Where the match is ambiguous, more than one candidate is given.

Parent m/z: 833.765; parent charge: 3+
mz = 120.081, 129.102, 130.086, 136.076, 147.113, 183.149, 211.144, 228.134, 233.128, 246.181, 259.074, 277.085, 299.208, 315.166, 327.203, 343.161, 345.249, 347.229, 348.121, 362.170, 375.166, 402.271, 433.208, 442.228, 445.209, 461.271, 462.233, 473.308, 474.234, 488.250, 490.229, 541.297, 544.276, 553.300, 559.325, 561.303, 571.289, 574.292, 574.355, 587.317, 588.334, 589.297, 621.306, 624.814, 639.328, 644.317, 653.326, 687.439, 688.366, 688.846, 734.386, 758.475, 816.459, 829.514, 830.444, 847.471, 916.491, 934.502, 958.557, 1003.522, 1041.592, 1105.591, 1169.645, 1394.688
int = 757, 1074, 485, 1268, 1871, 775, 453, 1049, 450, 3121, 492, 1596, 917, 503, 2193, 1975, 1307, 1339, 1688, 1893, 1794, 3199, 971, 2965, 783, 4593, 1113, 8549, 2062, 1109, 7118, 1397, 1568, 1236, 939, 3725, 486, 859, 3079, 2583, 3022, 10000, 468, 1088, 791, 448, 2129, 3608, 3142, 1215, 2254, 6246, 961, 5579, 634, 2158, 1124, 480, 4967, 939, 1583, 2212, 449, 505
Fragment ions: no assignments
Peptide call: unidentified

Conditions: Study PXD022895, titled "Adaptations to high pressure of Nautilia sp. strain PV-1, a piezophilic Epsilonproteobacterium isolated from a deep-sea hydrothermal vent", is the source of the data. Source organism: Nautilia sp. PV-1. The sample: strain: PV-1; material: cells; genome: NZ_CP026530. enzyme=trypsin. Mass spectrometer used: Q Exactive HF.